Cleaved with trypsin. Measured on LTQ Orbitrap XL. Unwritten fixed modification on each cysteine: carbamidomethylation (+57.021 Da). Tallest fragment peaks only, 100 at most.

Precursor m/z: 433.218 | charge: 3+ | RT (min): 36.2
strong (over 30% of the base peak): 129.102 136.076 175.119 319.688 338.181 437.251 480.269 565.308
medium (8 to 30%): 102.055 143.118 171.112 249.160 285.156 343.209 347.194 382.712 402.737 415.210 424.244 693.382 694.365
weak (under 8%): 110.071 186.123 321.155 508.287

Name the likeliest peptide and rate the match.
GKETTSEGAVYR
Certainty: almost certain
Other contenders: none found

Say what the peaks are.
136.076 imm. Y, 175.119 y1, 565.308 y5, 338.181 y2, 437.251 y3, 102.055 imm. E, 143.118 internal AV-CO, 171.112 internal AV, 508.287 y4, 186.123 b2, 321.155 y2-NH3

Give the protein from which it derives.
DNA ligase (ligA, Q88F25), residues 424 to 435.